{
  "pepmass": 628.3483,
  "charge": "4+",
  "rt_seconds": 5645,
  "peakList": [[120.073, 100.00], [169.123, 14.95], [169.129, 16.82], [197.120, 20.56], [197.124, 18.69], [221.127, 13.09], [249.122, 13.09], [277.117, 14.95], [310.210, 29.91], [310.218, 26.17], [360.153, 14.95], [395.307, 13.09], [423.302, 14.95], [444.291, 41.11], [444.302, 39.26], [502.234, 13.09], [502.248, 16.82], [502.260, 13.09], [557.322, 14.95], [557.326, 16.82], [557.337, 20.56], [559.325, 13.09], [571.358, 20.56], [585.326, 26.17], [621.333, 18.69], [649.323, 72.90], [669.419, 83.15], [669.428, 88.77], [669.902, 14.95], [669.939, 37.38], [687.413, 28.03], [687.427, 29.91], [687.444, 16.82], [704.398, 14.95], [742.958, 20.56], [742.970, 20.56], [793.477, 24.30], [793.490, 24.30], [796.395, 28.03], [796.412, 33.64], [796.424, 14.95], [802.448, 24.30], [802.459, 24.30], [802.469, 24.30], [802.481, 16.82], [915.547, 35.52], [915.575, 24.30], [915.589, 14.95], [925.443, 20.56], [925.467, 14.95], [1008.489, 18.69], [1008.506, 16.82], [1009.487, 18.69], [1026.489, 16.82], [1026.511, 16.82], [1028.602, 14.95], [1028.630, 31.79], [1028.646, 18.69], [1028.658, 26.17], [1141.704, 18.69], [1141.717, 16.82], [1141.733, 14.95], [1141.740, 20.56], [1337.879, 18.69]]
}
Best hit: RM[Oxidation]PTFFETFPVLLLDKDGIVR
How sure: confident, 99%
Molecular formula: C117H184N28O31S; Error: +9.5 ppm; Backbone bonds with an ion: 13 of 20; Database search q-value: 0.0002; Precursor neutral mass: 2509.364 Da
Assignments:
ion	m/z
internal PVL	310.22
internal PVLL	423.30
y4	444.29
b4	502.25
y5	559.33
y10++	571.36
b5	649.32
y12++	669.42
y6	687.41
y13++	742.96
y14++	793.48
b6	796.40
y7	802.45
y8	915.55
b7	925.44
b8-H2O	1008.49
b8-H2O iso1	1009.49
b8	1026.49
y9	1028.60
y10	1141.70

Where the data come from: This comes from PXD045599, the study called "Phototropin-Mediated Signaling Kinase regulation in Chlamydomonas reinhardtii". The sample is from Chlamydomonas reinhardtii. Phosphoproteomics of Chlamydomonas reinhardtii wild type and phototropin mutant cells to find kinases in the phototropin signaling pathway. Cells were dark acclimated and then exposed to blue light. The protein sample was treated with trypsin for digestion. The instrument in this experiment was TripleTOF 5600.